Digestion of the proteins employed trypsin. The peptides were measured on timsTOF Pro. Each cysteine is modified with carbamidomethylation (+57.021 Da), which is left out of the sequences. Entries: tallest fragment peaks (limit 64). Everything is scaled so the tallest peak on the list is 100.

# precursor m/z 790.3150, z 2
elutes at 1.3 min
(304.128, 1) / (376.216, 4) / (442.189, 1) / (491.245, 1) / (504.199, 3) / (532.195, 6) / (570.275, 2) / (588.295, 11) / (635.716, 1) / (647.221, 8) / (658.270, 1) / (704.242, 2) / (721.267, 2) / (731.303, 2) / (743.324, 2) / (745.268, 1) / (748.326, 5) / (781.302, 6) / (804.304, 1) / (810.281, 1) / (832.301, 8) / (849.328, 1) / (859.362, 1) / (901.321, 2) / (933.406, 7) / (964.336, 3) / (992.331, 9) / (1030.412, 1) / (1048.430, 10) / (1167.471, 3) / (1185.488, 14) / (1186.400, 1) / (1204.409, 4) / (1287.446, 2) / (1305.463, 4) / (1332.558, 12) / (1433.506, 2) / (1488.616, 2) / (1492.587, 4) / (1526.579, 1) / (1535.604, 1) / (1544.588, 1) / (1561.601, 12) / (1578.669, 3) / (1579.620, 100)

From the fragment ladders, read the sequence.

The precursor at m/z 790.3150, charge 2+, has a neutral mass of 1578.615 Da.

y series, C-terminal residue first, counted from water plus a proton (19.018):
y(n) 376.216: +357.198 = an unassigned stretch
y(n) 491.245: +115.029 = D
y(n) 588.295: +97.050 = P
y(n) 748.326: +160.031 = C(+57.02)
y(n) 933.406: +185.080 = a mass that would fit A + N, or G + Q
y(n) 1048.430: +115.024 = D
y(n) 1185.488: +137.058 = H
y(n) 1332.558: +147.070 = F
y(n) 1492.587: +160.029 = C(+57.02)
Gap from the last y ion to MH+: 87.04 = S

b ladder, starting at 1.007 for a proton, read from the N-terminus:
b(n) 532.195: +531.188 = an unassigned stretch
b(n) 647.221: +115.026 = D
b(n) 704.242: +57.021 = G
b(n) 832.301: +128.059 = Q
b(n) 992.331: +160.030 = C(+57.02)
b(n) 1204.409: +212.078 = a mass that would fit D + P
b(n) 1305.463: +101.054 = T
b(n) 1433.506: +128.043 = Q
From the last b ion to the whole peptide (MH+ - H2O): 128.11 = K

Record: peptide SCFHDGQCPDTQK, matched; mass 1578.619 Da, calculated.

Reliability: near certain
Assigned peaks:
y3	376.216
internal-PDTQ	442.189
y4	491.245
a4	504.199
b4	532.195
y5	588.295
b5	647.221
y11-NH3++	658.270
b6	704.242
y6-NH3	731.303
y6	748.326
prec-H2O++	781.302
a7	804.304
b7	832.301
y7-NH3	859.362
y8	933.406
a8	964.336
b8	992.331
y9-H2O	1030.412
y9	1048.430
y10-H2O	1167.471
y10	1185.488
b10-H2O	1186.400
b10	1204.409
b11-H2O	1287.446
b11	1305.463
y11	1332.558
b12	1433.506
y12	1492.587
prec	1579.620